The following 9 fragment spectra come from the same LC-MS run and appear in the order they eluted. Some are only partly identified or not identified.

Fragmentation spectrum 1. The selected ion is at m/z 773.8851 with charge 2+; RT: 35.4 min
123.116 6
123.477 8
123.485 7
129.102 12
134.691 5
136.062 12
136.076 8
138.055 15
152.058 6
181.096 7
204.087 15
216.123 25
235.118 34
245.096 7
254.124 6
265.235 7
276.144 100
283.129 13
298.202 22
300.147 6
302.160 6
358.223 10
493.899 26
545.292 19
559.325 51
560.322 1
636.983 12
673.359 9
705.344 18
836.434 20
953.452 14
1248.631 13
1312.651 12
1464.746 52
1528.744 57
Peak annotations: 235.118 b2; 836.434 b7; 705.344 y12++; 953.452 y8; 283.129 y2; 1312.651 y11; 136.076 imm(Y)
Best match: HPM(+15.99)LVELKNGETY [highly likely, 90%]
Mods: oxidation on M3 | Share of listed intensity explained: 19% | Protein: U6 snRNA-associated Sm-like protein LSm4 (LSM4, Q9Y4Z0) | Taxon: Homo sapiens

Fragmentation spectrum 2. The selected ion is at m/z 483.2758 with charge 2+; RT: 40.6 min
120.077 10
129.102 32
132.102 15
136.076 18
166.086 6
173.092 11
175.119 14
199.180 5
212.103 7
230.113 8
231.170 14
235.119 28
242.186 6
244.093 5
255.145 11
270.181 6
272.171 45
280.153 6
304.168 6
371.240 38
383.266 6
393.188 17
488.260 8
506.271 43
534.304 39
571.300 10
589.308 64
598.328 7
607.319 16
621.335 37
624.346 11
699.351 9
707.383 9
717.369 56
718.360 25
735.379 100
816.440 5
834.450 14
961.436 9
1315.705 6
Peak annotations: 735.379 b7; 589.308 b6-H2O; 717.369 b7-H2O; 506.271 b5; 235.119 b2; 718.360 b7-NH3; 393.188 b4; 607.319 b6; 132.102 y1; 834.450 b8; 231.170 y2; 707.383 a7; 488.260 b5-H2O; 230.113 int TQ; 212.103 int TQ-H2O; 304.168 b6++; 816.440 b8-H2O
Best match: HPSAITQVL [almost certain, 98%]
Mods: none | Share of listed intensity explained: 56% | Protein: ADP-ribosylation factor-binding protein GGA1 (GGA1, Q9UJY5) | Taxon: Homo sapiens

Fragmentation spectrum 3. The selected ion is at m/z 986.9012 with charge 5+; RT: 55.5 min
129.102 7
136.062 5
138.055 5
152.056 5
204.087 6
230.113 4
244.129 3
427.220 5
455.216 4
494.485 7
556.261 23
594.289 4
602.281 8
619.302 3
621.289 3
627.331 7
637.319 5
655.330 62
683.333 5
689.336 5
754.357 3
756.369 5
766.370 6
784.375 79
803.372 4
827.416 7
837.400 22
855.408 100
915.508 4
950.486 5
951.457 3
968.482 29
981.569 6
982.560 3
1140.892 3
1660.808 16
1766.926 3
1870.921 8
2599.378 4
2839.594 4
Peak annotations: no assignments
Best match: unidentified
Seems to contain ions of: TPVEEVEAL (1+), giving 427.220 b4; 556.261 b5; 655.330 b6; 689.336 y6; 784.375 b7; 855.408 b8

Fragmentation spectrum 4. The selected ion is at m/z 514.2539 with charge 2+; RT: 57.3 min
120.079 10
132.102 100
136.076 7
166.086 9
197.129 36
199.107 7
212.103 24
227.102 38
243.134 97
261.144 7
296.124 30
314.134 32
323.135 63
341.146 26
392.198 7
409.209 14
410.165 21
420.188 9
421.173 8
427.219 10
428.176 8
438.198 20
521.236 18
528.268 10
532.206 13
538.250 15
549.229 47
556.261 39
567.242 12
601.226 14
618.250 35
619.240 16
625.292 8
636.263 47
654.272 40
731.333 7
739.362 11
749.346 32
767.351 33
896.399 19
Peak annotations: no assignments
Best match: not identified

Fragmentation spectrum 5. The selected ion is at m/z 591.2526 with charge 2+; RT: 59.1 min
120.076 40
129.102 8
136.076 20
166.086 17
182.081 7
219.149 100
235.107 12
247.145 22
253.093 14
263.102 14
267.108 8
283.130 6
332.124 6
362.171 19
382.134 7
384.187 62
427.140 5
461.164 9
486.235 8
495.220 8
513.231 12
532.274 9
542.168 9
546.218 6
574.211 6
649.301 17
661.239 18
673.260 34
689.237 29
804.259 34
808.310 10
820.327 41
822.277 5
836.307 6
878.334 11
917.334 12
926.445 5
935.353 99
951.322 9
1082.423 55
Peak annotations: 219.149 a2; 935.353 y7; 1082.423 y8; 820.327 y6; 247.145 b2; 136.076 imm(Y); 362.171 b3; 263.102 int FD; 235.107 int FD-CO; 182.081 y1
Best match: VFDSEYCRY [highly likely, 85%]
Mods: none | Share of listed intensity explained: 47% | Protein: Retrotransposon-derived protein PEG10 (PEG10, Q86TG7) | Taxon: Homo sapiens

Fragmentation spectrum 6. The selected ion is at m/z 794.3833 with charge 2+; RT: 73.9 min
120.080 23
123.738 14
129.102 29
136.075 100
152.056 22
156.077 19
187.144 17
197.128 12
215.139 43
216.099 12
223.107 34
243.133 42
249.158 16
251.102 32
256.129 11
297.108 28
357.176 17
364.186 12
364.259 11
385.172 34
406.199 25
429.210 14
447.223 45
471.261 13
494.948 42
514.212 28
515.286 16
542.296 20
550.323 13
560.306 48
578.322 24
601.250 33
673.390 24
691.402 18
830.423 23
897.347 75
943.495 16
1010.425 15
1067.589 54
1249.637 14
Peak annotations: 136.075 imm(Y); 897.347 y8; 560.306 b5-H2O; 447.223 b4-H2O; 215.139 int LT; 385.172 int PSAE; 223.107 a2; 601.250 int PSAEES; 251.102 b2; 514.212 int PSAEE; 297.108 y2; 578.322 b5; 673.390 b6-H2O; 691.402 b6; 187.144 int LT-CO; 1010.425 y9; 550.323 a5; 197.128 int LT-H2O; 364.186 b3; 256.129 int PSA
Best match: SYLTLLPSAEESYD [highly likely, 90%]
Mods: none | Share of listed intensity explained: 59% | Protein: HLA class II histocompatibility antigen, DQ alpha 1 chain (HLA-DQA1, P01909) | Taxon: Homo sapiens

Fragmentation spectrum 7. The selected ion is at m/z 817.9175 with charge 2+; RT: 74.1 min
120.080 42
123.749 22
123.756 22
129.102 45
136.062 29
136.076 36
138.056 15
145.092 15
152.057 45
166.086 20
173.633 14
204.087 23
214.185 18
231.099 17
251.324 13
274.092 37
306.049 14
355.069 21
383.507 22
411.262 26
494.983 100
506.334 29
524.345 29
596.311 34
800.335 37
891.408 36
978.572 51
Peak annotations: no assignments
Best match: unassigned

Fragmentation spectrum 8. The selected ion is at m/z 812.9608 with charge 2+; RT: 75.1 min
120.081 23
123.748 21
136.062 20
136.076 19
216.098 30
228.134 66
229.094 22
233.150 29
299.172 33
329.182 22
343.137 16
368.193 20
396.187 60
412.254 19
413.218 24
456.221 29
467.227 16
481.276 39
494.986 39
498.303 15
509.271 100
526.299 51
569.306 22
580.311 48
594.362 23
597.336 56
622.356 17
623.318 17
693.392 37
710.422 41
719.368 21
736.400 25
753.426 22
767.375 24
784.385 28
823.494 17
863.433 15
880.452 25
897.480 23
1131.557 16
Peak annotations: 509.271 b6-NH3; 228.134 b3; 396.187 b5-NH3; 597.336 b7; 526.299 b6; 580.311 b7-NH3; 710.422 b8; 693.392 b8-NH3; 299.172 b4; 216.098 int NT; 456.221 int LNNN; 233.150 y2; 413.218 b5; 897.480 y8-H2O; 329.182 y3-H2O; 229.094 int NN; 412.254 int LANI; 343.137 int NNN; 498.303 a6
Best match: GGLANIAILNNNLNTL [almost certain, 99%]
Mods: none | Share of listed intensity explained: 61% | Protein: HLA class II histocompatibility antigen, DP alpha 1 chain (HLA-DPA1, P20036) | Taxon: Homo sapiens

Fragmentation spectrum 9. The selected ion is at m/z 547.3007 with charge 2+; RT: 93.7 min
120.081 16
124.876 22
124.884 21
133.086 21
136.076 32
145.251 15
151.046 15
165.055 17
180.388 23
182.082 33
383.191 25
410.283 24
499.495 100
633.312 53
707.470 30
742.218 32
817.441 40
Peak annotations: no assignments
Best match: no peptide assigned

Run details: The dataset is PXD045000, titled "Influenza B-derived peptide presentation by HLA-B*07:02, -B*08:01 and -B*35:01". Source organism: Homo sapiens. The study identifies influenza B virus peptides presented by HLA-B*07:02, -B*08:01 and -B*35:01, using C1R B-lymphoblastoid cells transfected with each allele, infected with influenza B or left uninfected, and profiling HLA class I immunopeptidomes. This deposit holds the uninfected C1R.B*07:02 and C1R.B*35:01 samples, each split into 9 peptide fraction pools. Recorded for this sample: strain: C1R.B*35:01; material: B-lymphoblastoid cells; genotype: transfected with HLA-B*35:01; treatment: uninfected; extract: HLA class I peptides immunopurified with W6/32 antibody; fraction: pool 8. Digestion: none; peptides measured without protease treatment. Instrument for these spectra: Q Exactive.